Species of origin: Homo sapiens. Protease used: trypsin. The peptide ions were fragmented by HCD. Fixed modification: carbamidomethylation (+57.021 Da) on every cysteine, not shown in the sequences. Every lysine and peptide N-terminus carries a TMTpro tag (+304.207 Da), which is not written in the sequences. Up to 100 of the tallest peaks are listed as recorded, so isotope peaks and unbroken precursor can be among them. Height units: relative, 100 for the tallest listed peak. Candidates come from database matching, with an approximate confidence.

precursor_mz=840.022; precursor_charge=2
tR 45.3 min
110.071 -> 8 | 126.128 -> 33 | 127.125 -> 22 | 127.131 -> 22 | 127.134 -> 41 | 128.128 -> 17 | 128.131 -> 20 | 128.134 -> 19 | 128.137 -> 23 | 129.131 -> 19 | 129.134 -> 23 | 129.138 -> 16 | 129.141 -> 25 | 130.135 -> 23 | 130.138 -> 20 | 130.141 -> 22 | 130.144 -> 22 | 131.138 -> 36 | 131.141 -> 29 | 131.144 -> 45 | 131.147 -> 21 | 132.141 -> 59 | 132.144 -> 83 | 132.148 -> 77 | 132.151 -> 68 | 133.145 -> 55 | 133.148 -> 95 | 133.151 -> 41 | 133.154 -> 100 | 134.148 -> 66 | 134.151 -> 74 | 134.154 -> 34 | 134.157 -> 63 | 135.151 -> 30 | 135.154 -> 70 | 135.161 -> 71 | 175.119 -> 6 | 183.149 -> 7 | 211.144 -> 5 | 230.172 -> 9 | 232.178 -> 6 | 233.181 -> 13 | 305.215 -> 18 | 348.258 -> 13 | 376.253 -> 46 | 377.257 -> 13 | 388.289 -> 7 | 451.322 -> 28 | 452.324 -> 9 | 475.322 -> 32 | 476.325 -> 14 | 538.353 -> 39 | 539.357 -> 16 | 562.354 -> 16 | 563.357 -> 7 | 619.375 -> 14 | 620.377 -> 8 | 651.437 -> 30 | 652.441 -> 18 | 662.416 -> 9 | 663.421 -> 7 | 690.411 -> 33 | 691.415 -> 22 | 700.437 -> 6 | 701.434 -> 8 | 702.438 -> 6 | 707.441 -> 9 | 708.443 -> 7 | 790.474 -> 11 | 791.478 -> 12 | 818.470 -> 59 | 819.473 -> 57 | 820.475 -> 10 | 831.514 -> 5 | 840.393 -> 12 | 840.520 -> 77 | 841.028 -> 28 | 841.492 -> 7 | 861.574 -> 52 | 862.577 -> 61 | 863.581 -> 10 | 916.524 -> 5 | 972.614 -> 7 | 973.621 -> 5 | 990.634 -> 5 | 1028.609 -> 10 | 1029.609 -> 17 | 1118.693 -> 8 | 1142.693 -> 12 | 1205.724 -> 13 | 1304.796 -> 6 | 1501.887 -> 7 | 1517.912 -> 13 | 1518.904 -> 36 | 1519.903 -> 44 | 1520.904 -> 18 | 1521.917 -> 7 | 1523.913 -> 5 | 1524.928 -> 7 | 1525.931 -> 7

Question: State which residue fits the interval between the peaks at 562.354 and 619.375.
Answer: Peak-to-peak difference 57.021; matches glycine (G), residue mass 57.021.

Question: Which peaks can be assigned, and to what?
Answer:
451.322,y1
538.353,y2
651.437,y3
861.574,y5
376.253,b1
475.322,b2
562.354,b3
619.375,b4
690.411,b5
818.470,b6
1028.609,b8
972.614,y6-NH3
348.258,a1
662.416,a5
790.474,a6
831.514,prec-NH3^2
183.149,int PI-CO
211.144,int PI
305.215,whole tag
126.128,tag reporter
127.125,tag reporter
127.131,tag reporter
127.134,tag reporter
128.128,tag reporter
128.131,tag reporter
128.134,tag reporter
128.137,tag reporter
129.131,tag reporter
129.134,tag reporter
129.138,tag reporter
129.141,tag reporter
130.135,tag reporter
130.138,tag reporter
130.141,tag reporter
130.144,tag reporter
131.138,tag reporter
131.141,tag reporter
131.144,tag reporter
131.147,tag reporter
132.141,tag reporter
132.144,tag reporter
132.148,tag reporter
132.151,tag reporter
133.145,tag reporter
133.148,tag reporter
133.151,tag reporter
133.154,tag reporter
134.148,tag reporter
134.151,tag reporter
134.154,tag reporter
134.157,tag reporter
135.151,tag reporter
135.154,tag reporter
135.161,tag reporter
377.257,b1+i
452.324,y1+i
476.325,b2+i
539.357,y2+i
563.357,b3+i
620.377,b4+i
652.441,y3+i
663.421,a5+i
691.415,b5+i
819.473,b6+i
820.475,b6+2i
973.621,y6-NH3+i

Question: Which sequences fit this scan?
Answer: {"AVSGAQPILSK": "99%"}

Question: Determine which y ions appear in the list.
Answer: y1, y2, y3 and y5.

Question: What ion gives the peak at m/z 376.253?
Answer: Peak at m/z 376.253, assigned b1: the first residue (A), charge 1+.